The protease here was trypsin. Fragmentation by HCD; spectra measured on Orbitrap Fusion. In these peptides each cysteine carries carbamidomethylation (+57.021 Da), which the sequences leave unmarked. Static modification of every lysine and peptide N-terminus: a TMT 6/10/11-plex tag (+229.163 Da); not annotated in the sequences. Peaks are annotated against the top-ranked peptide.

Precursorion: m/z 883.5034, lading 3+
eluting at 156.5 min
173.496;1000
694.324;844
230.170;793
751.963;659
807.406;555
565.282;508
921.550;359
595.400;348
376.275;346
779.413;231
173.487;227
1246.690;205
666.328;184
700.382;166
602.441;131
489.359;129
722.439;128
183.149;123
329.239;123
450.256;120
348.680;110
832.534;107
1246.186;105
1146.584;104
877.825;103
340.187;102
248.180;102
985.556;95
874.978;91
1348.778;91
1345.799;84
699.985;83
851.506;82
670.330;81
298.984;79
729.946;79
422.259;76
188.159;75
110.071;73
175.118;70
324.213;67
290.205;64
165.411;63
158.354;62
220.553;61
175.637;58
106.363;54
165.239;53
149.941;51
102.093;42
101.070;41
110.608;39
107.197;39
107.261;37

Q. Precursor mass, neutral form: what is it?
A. The calculation (m/z − 1.00728) × 3 returns 2647.488 Da.

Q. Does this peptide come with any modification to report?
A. Nope.

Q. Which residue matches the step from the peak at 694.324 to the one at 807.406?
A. The spacing comes out at 113.082. That corresponds to leucine or isoleucine (L/I), residue mass 113.084.

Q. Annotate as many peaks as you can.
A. y(1) at 376.275, y(2) at 489.359, y(3) at 602.441, y(5) at 832.534, y(6)²⁺ at 595.400, y(9)²⁺ at 751.963, y(12)²⁺ at 921.550, b(2) at 450.256, b(3) at 565.282, b(4) at 694.324, b(5) at 807.406, b(8) at 1146.584, a(2) at 422.259, a(4) at 666.328, a(5) at 779.413, prec-NH3³⁺ at 877.825, int. EIP at 340.187, tag ion at 230.170

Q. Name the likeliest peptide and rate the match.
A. GYDEIPLEPTDKTEILK, confident